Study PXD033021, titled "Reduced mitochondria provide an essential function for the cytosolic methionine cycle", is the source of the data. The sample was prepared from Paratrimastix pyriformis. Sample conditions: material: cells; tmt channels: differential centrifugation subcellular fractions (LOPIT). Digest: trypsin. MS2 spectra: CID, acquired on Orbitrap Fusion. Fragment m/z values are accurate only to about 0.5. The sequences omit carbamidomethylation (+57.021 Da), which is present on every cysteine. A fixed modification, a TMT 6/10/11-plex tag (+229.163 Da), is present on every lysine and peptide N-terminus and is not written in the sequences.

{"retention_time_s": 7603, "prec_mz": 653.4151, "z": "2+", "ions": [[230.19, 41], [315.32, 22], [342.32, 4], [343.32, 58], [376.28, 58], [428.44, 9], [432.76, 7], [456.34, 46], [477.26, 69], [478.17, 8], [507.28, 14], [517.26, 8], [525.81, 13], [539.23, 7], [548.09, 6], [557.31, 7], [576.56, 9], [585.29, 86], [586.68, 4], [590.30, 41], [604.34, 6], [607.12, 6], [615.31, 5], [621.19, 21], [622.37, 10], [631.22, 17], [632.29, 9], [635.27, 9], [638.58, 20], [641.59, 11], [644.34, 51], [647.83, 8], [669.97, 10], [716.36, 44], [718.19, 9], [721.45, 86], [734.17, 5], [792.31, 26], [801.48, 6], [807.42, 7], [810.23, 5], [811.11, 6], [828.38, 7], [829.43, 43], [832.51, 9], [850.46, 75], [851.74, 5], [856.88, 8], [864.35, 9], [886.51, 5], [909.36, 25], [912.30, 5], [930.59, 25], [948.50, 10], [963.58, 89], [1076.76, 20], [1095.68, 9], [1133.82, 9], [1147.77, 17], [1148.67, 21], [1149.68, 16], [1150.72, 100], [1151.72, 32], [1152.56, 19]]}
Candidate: LLEMLTK
Estimated confidence: secure
Molecular formula: C54[13C]8H110N10[15N]2O15S; Precursor error: +1.0 ppm; Bond coverage: 6 of 6; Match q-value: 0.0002; From protein: Dynein heavy chain, cytoplasmic (PAPYR_1884, A0ABQ8UVI2); Location: 1569-1575; Organism: Paratrimastix pyriformis; Neutral mass: 1304.816 Da
Identified fragments: 376.28 = y1; 477.26 = y2; 590.30 = y3; 721.45 = y4; 850.46 = y5; 963.58 = y6; 343.32 = b1; 456.34 = b2; 585.29 = b3; 716.36 = b4; 829.43 = b5; 930.59 = b6; 832.51 = y5-H2O; 315.32 = a1; 428.44 = a2; 557.31 = a3; 801.48 = a5; 644.34 = parent-H2O²⁺; 478.17 = y2 iso1